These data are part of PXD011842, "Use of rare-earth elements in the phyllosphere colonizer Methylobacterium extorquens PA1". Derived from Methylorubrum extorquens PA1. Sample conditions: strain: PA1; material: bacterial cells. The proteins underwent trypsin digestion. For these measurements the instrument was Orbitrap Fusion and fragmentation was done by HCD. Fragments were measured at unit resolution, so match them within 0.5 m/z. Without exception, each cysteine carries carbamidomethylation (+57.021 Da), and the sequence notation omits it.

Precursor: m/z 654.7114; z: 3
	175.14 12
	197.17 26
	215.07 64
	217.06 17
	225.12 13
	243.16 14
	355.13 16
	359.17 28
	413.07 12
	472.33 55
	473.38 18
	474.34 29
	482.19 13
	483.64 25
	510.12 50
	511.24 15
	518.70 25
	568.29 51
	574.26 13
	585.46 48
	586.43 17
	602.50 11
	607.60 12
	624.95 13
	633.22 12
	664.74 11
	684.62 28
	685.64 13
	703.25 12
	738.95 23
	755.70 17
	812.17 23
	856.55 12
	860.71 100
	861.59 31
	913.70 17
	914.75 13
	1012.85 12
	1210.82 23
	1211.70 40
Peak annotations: 175.14 -> y1; 215.07 -> a2; 225.12 -> b2-18; 243.16 -> b2; 359.17 -> y3; 472.33 -> y4; 473.38 -> y4 M+1; 568.29 -> y17-18^3 or y5-17; 574.26 -> y17^3; 585.46 -> y5; 586.43 -> y5 M+1; 684.62 -> y6; 685.64 -> y6 M+1; 703.25 -> y14^2; 755.70 -> y7; 812.17 -> y16^2; 856.55 -> y8; 860.71 -> y17^2; 913.70 -> y9; 1012.85 -> y10; 1210.82 -> y12
Likeliest peptide: ELPFAGHPTVGTAVLLALR
Assignment confidence: 0.99
PTMs: none; Elemental formula: C91H148N24O24; Monoisotopic mass: 1961.1098 Da; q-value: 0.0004; Measured neutral mass: 1961.112 Da; Residues the ladder does not order: E1-L2, F4-A5, G6-H7, P8-T9, A17-L18